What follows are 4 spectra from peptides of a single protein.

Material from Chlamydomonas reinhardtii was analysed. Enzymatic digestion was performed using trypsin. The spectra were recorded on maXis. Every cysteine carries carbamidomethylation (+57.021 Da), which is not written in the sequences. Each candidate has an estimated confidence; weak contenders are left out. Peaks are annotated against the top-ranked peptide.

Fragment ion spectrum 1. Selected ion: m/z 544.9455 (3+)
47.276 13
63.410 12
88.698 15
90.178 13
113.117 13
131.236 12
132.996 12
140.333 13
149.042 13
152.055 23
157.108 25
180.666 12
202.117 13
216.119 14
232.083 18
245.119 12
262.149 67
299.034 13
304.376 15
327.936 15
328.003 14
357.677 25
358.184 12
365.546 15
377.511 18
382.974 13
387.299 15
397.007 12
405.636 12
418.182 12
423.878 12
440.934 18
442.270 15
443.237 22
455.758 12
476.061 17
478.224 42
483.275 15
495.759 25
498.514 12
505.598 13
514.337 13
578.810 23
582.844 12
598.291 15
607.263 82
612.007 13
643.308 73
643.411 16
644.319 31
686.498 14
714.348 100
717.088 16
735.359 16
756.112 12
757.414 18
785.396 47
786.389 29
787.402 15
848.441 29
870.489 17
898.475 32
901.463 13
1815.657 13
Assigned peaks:
mz,ion
157.108,y1-H2O+
245.119,y2-NH3+
262.149,y2+
357.677,b7++
443.237,b4+
478.224,y4+
495.759,y9++
607.263,y5+
643.308,b6+
714.348,b7+
735.359,y6+
785.396,b8+
848.441,y7+
898.475,b9+
901.463,y8-H2O+
Rank 1: RAQSAEAALKESESR 99%

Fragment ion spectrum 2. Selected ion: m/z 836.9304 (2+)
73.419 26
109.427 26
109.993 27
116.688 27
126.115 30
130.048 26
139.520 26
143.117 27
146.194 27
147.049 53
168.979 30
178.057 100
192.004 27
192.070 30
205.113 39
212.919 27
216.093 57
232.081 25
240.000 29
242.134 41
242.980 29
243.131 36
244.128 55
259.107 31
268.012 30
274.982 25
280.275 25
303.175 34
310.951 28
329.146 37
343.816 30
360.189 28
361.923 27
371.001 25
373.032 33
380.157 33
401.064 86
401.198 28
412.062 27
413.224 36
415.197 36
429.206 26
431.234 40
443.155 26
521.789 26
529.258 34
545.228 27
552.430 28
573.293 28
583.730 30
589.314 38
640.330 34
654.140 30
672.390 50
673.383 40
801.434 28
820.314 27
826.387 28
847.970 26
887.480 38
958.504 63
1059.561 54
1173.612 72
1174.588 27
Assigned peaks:
mz,ion
243.131,b2+
303.175,y2+
401.198,b4+
413.224,y3-H2O+
431.234,y3+
672.390,y5+
887.480,y7+
958.504,y8+
1059.561,y9+
1173.612,y10+
Rank 1: LESAVNTASQQLQQR 99%

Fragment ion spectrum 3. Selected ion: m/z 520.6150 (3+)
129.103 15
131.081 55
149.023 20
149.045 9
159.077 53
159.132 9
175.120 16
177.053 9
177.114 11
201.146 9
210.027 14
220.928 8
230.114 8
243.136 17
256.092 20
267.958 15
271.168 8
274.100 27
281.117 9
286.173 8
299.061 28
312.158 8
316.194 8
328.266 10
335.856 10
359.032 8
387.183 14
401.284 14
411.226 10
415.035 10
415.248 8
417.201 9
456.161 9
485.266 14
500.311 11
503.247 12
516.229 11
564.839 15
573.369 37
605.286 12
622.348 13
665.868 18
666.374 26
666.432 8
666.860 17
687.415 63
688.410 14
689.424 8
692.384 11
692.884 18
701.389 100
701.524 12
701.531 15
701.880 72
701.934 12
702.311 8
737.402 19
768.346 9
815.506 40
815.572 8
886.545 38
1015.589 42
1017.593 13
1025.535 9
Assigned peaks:
mz,ion
131.081,a2+
159.077,b2+
175.120,y1+
201.146,y3++
230.114,b3+
256.092,internal ASD-H2O
274.100,internal ASD
286.173,internal TAL
401.284,y3+
564.839,y10++
573.369,y5+
622.348,y11++
665.868,y12++
666.374,y12++ iso1
687.415,y6+
692.384,y13-H2O++
692.884,y13-NH3++
701.389,y13++
815.506,y7+
886.545,y8+
1015.589,y9+
Rank 1: SAASDLEAKNTALIR 99%

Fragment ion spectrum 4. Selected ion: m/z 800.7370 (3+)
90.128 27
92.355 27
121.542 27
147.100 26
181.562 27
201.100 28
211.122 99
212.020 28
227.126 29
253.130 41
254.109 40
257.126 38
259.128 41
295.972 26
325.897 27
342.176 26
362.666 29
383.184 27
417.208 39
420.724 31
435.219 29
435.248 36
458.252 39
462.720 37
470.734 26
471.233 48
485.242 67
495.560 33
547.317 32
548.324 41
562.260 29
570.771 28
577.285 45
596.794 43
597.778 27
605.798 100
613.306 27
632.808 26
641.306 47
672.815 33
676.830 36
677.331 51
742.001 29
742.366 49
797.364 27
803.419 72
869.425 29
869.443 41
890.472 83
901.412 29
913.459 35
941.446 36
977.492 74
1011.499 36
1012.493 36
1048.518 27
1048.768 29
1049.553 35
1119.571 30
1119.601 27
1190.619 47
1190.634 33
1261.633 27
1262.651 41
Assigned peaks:
mz,ion
211.122,b2-NH3+
342.176,internal AAQA
362.666,b6-NH3++
417.208,y4-NH3+
435.219,b7++
470.734,b8++
485.242,b4+
547.317,y5+
596.794,b11-H2O++
605.798,b11++
613.306,b5+
632.808,b12-NH3++
641.306,b12++
676.830,b13++
677.331,b13++ iso1
869.425,b7+
890.472,y8+
977.492,y9+
1011.499,b9+
1012.493,b9+ iso1
1048.518,y10+
1119.571,y11+
1190.619,y12+
1261.633,y13+
Rank 1: AREQQQQAAQAAAASSQQLASTR 99%

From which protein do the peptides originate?
Uncharacterized protein (CHLRE_06g259100v5, A0A2K3DMK6).

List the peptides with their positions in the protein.
LESAVNTASQQLQQR (483-497), SAASDLEAKNTALIR (625-639), AREQQQQAAQAAAASSQQLASTR (882-904), RAQSAEAALKESESR (1144-1158).

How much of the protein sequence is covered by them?
Coverage by residue: 68 of 1304 (5%).